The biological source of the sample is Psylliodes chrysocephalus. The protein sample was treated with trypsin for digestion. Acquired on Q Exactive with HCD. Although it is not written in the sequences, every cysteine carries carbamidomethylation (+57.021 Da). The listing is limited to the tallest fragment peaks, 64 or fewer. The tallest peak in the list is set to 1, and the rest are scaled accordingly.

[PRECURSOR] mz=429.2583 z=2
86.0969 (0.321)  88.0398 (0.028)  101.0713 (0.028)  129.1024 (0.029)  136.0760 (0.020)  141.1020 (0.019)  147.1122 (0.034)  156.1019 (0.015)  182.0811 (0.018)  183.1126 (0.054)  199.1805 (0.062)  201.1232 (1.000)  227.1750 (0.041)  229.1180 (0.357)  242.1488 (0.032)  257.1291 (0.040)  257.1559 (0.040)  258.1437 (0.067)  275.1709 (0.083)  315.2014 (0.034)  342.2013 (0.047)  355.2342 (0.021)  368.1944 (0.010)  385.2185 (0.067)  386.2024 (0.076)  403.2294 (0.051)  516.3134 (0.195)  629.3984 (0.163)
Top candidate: DLLLQQK
Certainty: 0.99
Error: +0.3 ppm; Explained intensity: 93%; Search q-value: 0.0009; Protein: Uncharacterized protein (PSYICH_LOCUS10994, A0A9P0D3R4); Organism: Psylliodes chrysocephalus; Observed mass: 856.502 Da; Order taken from the database: D1-L2
Explained peaks:
86.0969: immonium L/I
88.0398: a1+
101.0713: immonium Q
129.1024: y1-H2O+
147.1122: y1+
199.1805: internal-LL-CO
201.1232: a2+
227.1750: internal-LL
229.1180: b2+
242.1488: internal-LQ
258.1437: y2-NH3+
275.1709: y2+
315.2014: y5++
342.2013: b3+
355.2342: internal-LLQ
385.2185: y3-H2O+
386.2024: y3-NH3+
403.2294: y3+
516.3134: y4+
629.3984: y5+